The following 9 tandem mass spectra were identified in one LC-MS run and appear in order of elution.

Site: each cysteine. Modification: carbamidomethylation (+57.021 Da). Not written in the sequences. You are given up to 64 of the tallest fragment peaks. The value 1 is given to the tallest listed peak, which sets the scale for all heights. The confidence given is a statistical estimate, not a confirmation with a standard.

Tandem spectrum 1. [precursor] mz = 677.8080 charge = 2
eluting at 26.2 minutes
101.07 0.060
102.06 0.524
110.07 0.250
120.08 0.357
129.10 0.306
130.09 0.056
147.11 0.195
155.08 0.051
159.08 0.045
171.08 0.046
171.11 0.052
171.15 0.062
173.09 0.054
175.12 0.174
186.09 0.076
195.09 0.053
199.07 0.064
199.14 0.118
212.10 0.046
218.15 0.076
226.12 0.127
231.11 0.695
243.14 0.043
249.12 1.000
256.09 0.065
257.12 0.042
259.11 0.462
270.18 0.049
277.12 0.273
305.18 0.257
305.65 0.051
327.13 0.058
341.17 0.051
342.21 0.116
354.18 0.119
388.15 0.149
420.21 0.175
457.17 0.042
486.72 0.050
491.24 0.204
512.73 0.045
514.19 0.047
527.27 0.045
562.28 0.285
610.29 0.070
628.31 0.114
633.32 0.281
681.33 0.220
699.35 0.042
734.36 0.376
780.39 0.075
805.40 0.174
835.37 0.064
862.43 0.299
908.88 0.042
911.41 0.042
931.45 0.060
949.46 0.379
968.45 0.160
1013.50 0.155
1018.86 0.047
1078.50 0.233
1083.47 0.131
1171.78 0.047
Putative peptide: EFESGATAAADSAK
P(correct): 0.99
Formula: C56H87N15O24
Calculated monoisotopic mass: 1353.6048 Da
Precursor mass error: -2.5 ppm
From protein: Uncharacterized protein (PANT1444_LOCUS5243, A0A7S0HBQ2)
Observed mass: 1353.601 Da
Stretches of unproven order: E1-F2
What each peak is:
102.06  a1
120.08  immonium F
129.10  y1-H2O
130.09  y1-NH3
147.11  y1
155.08  AT-H2O internal
159.08  SA internal
173.09  AT internal
218.15  y2
249.12  a2
259.11  b2-H2O
277.12  b2
305.18  y3
388.15  b3-H2O
420.21  y4
491.24  y5
562.28  y6
633.32  y7
734.36  y8
805.40  y9
862.43  y10
931.45  y11-H2O
949.46  y11
1078.50  y12

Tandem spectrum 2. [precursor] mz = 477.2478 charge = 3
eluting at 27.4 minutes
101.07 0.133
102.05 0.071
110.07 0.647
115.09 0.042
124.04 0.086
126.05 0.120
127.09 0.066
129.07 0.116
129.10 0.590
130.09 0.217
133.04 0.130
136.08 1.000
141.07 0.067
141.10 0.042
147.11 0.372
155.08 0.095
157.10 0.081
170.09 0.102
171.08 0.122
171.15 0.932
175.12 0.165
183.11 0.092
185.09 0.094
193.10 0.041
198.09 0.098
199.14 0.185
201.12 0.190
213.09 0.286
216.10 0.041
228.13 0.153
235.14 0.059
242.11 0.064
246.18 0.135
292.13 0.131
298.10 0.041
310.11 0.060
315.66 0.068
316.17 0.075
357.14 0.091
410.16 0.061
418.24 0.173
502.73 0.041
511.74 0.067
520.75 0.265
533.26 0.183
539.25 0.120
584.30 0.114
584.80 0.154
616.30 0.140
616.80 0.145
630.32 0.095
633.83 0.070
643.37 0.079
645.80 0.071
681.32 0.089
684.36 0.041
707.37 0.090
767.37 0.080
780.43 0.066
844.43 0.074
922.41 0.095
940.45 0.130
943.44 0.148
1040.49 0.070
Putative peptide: VVGAVCHGSM[Oxidation]GLVK
P(correct): 0.90
Formula: C60H104N18O18S2
Calculated monoisotopic mass: 1428.7217 Da
Precursor mass error: -0.1 ppm
From protein: DJ-1/PfpI domain-containing protein (PANT1444_LOCUS17454, A0A7S0NBL2)
Observed mass: 1428.722 Da
Stretches of unproven order: G3-V5, G8-L12
What each peak is:
110.07  immonium H
129.10  y1-H2O
130.09  y1-NH3
133.04  immonium C(cam)
147.11  y1
171.15  a2
199.14  b2
228.13  VGA internal
246.18  y2
502.73  y9²⁺
584.30  y12-CH4SO²⁺
584.80  y12-CH4SO²⁺ isotope
616.30  y12²⁺
616.80  y12²⁺ isotope
707.37  y7
780.43  y8-CH4SO
844.43  y8

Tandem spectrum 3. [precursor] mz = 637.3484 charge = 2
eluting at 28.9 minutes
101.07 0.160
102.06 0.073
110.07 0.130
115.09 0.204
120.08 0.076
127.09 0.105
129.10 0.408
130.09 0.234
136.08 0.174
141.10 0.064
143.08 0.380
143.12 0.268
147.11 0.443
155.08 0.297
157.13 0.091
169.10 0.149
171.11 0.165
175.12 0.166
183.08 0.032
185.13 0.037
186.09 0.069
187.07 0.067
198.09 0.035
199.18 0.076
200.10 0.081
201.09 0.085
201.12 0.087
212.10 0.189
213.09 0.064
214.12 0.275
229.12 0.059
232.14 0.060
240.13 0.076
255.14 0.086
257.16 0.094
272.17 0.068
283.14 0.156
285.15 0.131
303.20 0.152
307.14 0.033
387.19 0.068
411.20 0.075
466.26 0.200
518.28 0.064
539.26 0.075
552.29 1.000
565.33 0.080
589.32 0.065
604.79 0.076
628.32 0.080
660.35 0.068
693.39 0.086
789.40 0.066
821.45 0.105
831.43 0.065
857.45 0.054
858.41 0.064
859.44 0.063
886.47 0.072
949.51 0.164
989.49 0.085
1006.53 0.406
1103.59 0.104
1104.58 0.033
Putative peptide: VAPGGAQQVYGVK
P(correct): 0.99
Formula: C57H92N16O17
Calculated monoisotopic mass: 1272.6826 Da
Precursor mass error: -0.3 ppm
From protein: Glutamate-1-semialdehyde 2,1-aminomutase (PANT1444_LOCUS8725, A0A7S0HM76)
Observed mass: 1272.682 Da
Stretches of unproven order: V1-A2, G5-A6, G11-V12
What each peak is:
101.07  immonium Q
127.09  PG-CO internal
129.10  y1-H2O
130.09  y1-NH3
136.08  immonium Y
141.10  AP-CO internal
143.12  a2
147.11  y1
155.08  PG internal
169.10  AP internal
171.11  b2
186.09  GGA internal
200.10  AQ internal
212.10  PGG internal
283.14  APGG internal
303.20  y3
411.20  PGGAQ internal
466.26  y4
539.26  PGGAQQ internal
552.29  y11²⁺
565.33  y5
693.39  y6
821.45  y7
949.51  y9
1006.53  y10
1103.59  y11

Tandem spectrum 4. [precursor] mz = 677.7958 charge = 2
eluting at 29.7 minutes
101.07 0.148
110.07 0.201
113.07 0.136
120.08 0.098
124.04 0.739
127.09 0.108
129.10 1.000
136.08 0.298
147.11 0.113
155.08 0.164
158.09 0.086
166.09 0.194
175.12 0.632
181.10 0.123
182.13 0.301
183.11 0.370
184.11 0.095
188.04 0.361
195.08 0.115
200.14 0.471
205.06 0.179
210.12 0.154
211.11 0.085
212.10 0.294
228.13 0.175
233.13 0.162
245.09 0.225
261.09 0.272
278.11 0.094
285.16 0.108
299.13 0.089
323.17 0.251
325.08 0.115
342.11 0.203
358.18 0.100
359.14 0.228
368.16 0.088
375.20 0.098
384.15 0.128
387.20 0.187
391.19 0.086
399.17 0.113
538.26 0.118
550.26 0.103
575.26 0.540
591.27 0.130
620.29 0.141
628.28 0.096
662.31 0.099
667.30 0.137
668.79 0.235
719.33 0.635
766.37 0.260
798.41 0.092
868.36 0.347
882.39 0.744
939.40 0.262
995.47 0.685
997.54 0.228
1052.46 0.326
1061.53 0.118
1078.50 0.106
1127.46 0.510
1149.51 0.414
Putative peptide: QVGMAGTCYPDR
P(correct): 0.99
Formula: C55H87N17O19S2
Calculated monoisotopic mass: 1353.5806 Da
Precursor mass error: -2.6 ppm
Observed mass: 1353.577 Da
Stretches of unproven order: Q1-V2, G6-C8, P10-D11
What each peak is:
101.07  a1
136.08  immonium Y
158.09  y1-NH3
175.12  y1
200.14  a2
210.12  b2-H2O
211.11  b2-NH3
228.13  b2
285.16  b3
387.20  y3
399.17  b4-NH3
550.26  y4
628.28  b7-NH3
668.79  precursor-H2O²⁺
868.36  y7
939.40  y8
1127.46  y10

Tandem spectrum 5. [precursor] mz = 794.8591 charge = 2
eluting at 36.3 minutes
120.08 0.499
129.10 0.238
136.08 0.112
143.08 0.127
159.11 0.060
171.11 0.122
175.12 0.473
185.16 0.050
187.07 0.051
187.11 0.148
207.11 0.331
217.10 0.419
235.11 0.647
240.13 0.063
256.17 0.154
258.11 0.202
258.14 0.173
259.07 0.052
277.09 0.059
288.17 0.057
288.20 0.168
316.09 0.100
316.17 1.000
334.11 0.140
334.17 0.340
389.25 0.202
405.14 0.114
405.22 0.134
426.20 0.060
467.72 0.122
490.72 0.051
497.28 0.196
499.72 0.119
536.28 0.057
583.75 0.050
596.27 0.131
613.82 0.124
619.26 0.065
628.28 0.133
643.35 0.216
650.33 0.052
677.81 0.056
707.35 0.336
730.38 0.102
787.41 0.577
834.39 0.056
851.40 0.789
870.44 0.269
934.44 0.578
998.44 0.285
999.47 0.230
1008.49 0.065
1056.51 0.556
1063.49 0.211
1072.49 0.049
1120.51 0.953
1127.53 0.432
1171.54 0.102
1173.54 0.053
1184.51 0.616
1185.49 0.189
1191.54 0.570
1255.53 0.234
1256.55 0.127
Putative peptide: FSVAGEM[Oxidation]GSGNM[Oxidation]TLR
P(correct): 0.99
Formula: C64H105N19O24S2
Calculated monoisotopic mass: 1587.7021 Da
Precursor mass error: +1.0 ppm
From protein: DNA sliding clamp PCNA (PANT1444_LOCUS20994, A0A7S0NGB5)
Observed mass: 1587.704 Da
Stretches of unproven order: F1-S2, G5-E6, G8-S9
What each peak is:
120.08  immonium F
159.11  SV-CO internal
171.11  VA internal
175.12  y1
187.07  GE internal
187.11  SV internal
207.11  a2
217.10  b2-H2O
235.11  b2
240.13  SVA-H2O internal
258.11  AGE internal
258.14  SVA internal
259.07  EM[Oxidation]-H2O internal
277.09  EM[Oxidation] internal
288.20  y2
316.09  GEM[Oxidation]-H2O internal
316.17  b3-H2O
334.11  GEM[Oxidation] internal
334.17  b3
389.25  y3
405.14  AGEM[Oxidation] internal
405.22  b4
426.20  y8²⁺
467.72  y9-CH4SO²⁺
490.72  y9-H2O²⁺
499.72  y9²⁺
536.28  y4
583.75  y11-H2O²⁺
596.27  y12-CH4SO²⁺
619.26  y12-H2O²⁺
628.28  y12²⁺
643.35  y6-CH4SO
650.33  y5
677.81  y13²⁺
707.35  y6
730.38  y7-CH4SO
787.41  y8-CH4SO
834.39  y8-NH3
851.40  y8
934.44  y9-CH4SO
998.44  y9
1120.51  y11-CH4SO
1184.51  y11
1191.54  y12-CH4SO
1255.53  y12

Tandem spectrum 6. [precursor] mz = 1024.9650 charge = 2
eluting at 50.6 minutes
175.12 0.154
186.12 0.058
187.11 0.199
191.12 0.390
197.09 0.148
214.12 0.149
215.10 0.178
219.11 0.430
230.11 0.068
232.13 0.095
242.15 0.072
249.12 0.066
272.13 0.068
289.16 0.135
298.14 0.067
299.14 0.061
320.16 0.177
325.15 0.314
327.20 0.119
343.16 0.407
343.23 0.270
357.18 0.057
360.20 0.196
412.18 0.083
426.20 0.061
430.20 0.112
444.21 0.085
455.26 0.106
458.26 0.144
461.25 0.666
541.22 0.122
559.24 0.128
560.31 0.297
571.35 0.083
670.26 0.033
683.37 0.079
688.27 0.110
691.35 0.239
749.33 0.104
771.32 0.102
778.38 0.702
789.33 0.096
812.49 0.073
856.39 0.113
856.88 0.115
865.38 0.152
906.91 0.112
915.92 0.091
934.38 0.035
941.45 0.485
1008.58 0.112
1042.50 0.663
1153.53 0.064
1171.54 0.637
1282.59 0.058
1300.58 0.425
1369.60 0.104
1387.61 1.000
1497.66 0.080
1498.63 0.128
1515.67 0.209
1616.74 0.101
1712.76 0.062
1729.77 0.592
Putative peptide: AFTP[Oxidation]TQSEETYSMVTANR
P(correct): 0.99
Formula: C86H133N23O33S
Calculated monoisotopic mass: 2047.9157 Da
Precursor mass error: -0.1 ppm
From protein: Photosystem II D2 protein (psbD, G9FIC0)
Observed mass: 2047.915 Da
Stretches of unproven order: A1-F2, P4-T5
What each peak is:
175.12  y1
187.11  TP[Oxidation]-CO internal
191.12  a2
197.09  TP[Oxidation]-H2O internal
215.10  TP[Oxidation] internal
219.11  b2
230.11  TQ internal
249.12  FT internal
272.13  y2-NH3
289.16  y2
320.16  b3
325.15  P[Oxidation]TQ-H2O internal
343.16  P[Oxidation]TQ internal
360.20  y3
430.20  P[Oxidation]TQS internal
461.25  y4
559.24  P[Oxidation]TQSE internal
560.31  y5
688.27  P[Oxidation]TQSEE internal
691.35  y6
778.38  y7
856.39  y15-H2O²⁺
856.88  y15-NH3²⁺
865.38  y15²⁺
906.91  y16-H2O²⁺
915.92  y16²⁺
941.45  y8
1042.50  y9
1153.53  y10-H2O
1171.54  y10
1300.58  y11
1369.60  y12-H2O
1387.61  y12
1497.66  y13-H2O
1498.63  y13-NH3
1515.67  y13
1729.77  y15

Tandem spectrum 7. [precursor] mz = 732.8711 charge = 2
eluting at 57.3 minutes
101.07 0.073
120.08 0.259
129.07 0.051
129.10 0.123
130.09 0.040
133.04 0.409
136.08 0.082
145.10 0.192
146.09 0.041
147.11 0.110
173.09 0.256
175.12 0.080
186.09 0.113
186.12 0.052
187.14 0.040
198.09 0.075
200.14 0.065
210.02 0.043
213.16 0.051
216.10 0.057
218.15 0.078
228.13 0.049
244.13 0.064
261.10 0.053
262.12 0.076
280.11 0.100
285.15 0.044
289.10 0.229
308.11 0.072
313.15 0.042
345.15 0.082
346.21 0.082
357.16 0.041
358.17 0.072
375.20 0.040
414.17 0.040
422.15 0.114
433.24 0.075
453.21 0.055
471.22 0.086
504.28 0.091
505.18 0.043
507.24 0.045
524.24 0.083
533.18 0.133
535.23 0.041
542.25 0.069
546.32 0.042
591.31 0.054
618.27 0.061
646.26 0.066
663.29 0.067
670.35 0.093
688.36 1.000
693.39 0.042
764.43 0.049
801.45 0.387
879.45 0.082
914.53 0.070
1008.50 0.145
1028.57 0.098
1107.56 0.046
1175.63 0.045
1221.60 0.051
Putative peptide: TAANVEDAFINTAK
P(correct): 0.99
Formula: C63H101N17O23
Calculated monoisotopic mass: 1463.7256 Da
Precursor mass error: +1.4 ppm
From protein: Uncharacterized protein (PANT1444_LOCUS762, A0A7S0DZC7)
Observed mass: 1463.728 Da
Stretches of unproven order: T1-A2, N11-T12
What each peak is:
120.08  immonium F
129.10  y1-H2O
130.09  y1-NH3
145.10  a2
147.11  y1
173.09  b2
200.14  y2-H2O
218.15  y2
244.13  b3
285.15  ANV internal
358.17  b4
375.20  FIN internal
433.24  y4
546.32  y5
693.39  y6
764.43  y7
879.45  y8
1008.50  y9
1107.56  y10
1221.60  y11
Likely co-fragmented peptide: GACFNIIPSGTGAAK (2+), giving b2 129.07, b3 289.10, y4 346.21, y6 504.28, y7 591.31, b6 663.29, y8 688.36, y9 801.45, y10 914.53, y11 1028.57

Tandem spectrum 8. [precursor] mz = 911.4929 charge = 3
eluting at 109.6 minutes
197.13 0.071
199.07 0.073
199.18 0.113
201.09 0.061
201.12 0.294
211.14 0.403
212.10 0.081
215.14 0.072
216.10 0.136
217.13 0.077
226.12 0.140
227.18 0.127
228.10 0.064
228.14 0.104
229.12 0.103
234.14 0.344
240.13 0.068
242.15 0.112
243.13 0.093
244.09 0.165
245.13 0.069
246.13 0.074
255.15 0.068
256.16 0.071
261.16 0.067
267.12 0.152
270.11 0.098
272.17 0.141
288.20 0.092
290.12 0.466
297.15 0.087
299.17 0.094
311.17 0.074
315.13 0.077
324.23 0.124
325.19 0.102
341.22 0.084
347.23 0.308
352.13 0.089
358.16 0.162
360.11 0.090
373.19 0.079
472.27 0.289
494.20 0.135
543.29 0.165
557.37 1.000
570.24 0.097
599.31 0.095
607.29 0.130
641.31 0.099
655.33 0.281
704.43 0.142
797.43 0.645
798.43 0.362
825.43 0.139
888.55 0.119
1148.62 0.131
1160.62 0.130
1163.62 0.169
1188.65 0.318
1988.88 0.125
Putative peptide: AAM[Oxidation]FGIIGM[Oxidation]ISHVALGQDALFPIISK
P(correct): 0.90
Formula: C125H202N30O34S2
Calculated monoisotopic mass: 2731.4441 Da
Precursor mass error: +4.7 ppm
From protein: Uncharacterized protein (PANT1444_LOCUS8497, A0A7S0HFU8)
Observed mass: 2731.457 Da
Stretches of unproven order: A1-M3, I7-L15, G16-D18, A19-L20, P22-I23, S25-K26
What each peak is:
226.12  b3-CH4SO
234.14  y2
242.15  ALG internal
290.12  b3
299.17  LGQ internal
315.13  QDA internal
324.23  PII internal
341.22  GIIG internal
347.23  y3
352.13  M[Oxidation]FG internal
373.19  b4-CH4SO
494.20  b5
543.29  b6-CH4SO
557.37  y5
607.29  b6
704.43  y6
888.55  y8
1148.62  y22²⁺
1188.65  y11

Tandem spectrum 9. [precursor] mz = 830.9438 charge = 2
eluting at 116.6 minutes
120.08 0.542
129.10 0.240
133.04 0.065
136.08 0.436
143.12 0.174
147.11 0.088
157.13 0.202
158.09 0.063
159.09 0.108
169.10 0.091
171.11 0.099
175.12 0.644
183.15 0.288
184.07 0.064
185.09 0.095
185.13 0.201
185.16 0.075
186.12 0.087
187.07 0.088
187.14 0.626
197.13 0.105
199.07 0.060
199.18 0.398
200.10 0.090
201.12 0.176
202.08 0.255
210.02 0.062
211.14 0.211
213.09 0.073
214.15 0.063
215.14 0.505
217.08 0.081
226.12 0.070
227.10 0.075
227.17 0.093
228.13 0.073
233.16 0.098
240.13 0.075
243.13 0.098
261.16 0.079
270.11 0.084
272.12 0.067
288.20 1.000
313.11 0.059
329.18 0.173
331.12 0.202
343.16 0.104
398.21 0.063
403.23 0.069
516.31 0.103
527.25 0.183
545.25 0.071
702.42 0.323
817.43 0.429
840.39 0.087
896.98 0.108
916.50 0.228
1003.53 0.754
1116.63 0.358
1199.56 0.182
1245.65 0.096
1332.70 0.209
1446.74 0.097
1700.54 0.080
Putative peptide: TLNSEISVDSVLDIR
P(correct): 0.99
Formula: C70H121N19O27
Calculated monoisotopic mass: 1659.8679 Da
Precursor mass error: +3.1 ppm
From protein: CobW C-terminal domain-containing protein (PANT1444_LOCUS19898, A0A7S0NEY4)
Observed mass: 1659.873 Da
Stretches of unproven order: T1-L2, S10-V11
What each peak is:
158.09  y1-NH3
175.12  y1
184.07  NS-H2O internal
187.14  a2
197.13  b2-H2O
199.07  SE-H2O internal
201.12  IS internal
202.08  NS internal
215.14  b2
217.08  SE internal
228.13  LN internal
243.13  EI internal
288.20  y2
313.11  NSE-H2O internal
329.18  b3
331.12  NSE internal
398.21  b4-H2O
403.23  y3
516.31  y4
527.25  b5-H2O
545.25  b5
702.42  y6
817.43  y7
916.50  y8
1003.53  y9
1116.63  y10
1245.65  y11
1332.70  y12
1446.74  y13

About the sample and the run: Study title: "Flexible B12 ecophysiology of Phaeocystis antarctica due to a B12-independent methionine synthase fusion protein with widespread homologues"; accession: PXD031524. Organism of origin: Phaeocystis antarctica. Tryptic digests of culture proteins; trap and C18 reverse-phase nano-LC (140 min gradient) on a Q Exactive Orbitrap, data-dependent top-10 MS2, label-free. enzyme=trypsin. These spectra were measured on Q Exactive.